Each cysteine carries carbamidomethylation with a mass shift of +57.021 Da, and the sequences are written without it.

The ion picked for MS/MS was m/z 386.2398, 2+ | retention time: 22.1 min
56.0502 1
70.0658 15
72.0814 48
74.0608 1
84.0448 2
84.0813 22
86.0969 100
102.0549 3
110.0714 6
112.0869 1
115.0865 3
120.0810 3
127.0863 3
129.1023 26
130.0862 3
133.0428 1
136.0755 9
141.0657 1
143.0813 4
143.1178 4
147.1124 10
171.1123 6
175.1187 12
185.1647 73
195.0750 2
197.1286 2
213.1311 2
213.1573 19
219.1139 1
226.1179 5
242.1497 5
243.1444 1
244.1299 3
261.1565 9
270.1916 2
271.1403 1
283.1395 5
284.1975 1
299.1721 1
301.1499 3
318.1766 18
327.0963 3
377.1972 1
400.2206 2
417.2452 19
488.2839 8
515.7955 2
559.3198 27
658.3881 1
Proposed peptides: {"LVAAVGNK": "very strong, 99%"}
PTMs: none
Formula: C34H62N10O10
Share of listed intensity explained: 83%
Backbone bonds with an ion: 7 of 7
Protein: Proteasome subunit alpha type (DPMN_044911, A0A9D4HZ59)
Position in protein: 108-115
Protein's organism: Dreissena polymorpha
Order taken from the database: none
Assigned peaks: 72.0814 = immonium V | 84.0813 = immonium K-17 | 86.0969 = immonium L/I | 115.0865 = internal AA-28 | 129.1023 = y(1)-18 | 130.0862 = y(1)-17 | 143.0813 = internal AA | 143.1178 = internal VA-28 | 147.1124 = y(1) | 171.1123 = internal VA | 185.1647 = a(2) | 213.1573 = b(2) | 242.1497 = internal VAA | 243.1444 = y(2)-18 | 244.1299 = y(2)-17 | 261.1565 = y(2) | 271.1403 = internal VGN | 284.1975 = b(3) | 299.1721 = internal AAVG | 301.1499 = y(3)-17 | 318.1766 = y(3) | 400.2206 = y(4)-17 | 417.2452 = y(4) | 488.2839 = y(5) | 559.3198 = y(6) | 658.3881 = y(7)

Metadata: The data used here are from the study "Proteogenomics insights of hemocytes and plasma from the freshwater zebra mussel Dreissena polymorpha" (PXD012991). Sample source (organism): Dreissena polymorpha. The proteins were cleaved with trypsin. Acquisition instrument: Q Exactive.